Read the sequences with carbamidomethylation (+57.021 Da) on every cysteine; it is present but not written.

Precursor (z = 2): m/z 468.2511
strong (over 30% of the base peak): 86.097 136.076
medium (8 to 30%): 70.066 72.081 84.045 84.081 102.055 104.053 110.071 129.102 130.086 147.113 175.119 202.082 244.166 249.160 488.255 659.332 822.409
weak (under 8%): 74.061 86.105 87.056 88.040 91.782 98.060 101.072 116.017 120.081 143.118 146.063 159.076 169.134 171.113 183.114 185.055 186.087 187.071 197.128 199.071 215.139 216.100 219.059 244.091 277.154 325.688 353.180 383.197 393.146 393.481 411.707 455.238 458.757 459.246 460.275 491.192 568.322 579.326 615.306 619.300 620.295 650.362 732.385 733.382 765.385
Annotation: imm(E-H2O) at 84.045, imm(K-NH3) at 84.081, imm(L/I) at 86.097, imm(D) at 88.040, imm(E) at 102.055, imm(F) at 120.081, y1-H2O at 129.102, y1-NH3 at 130.086, a2 at 143.118, y1 at 147.113, b2 at 171.113, internal GDA at 244.091, y5++ at 325.688, y6++ at 383.197, y7++ at 411.707, precursor-H2O++ at 459.246, y4 at 579.326, y5 at 650.362, y6 at 765.385, y7 at 822.409
Candidate sequences:
- IGDAFREK, probability 0.99
PTMs: none | Formula: C41H66N12O13 | Precursor mass error: +0.4 ppm | Bond coverage: 5 of 7 | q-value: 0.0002 | Species: Mus musculus | Precursor neutral mass: 934.488 Da

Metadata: Species: Mus musculus. The peptides come from proteins digested with trypsin. Acquisition: HCD on Q Exactive.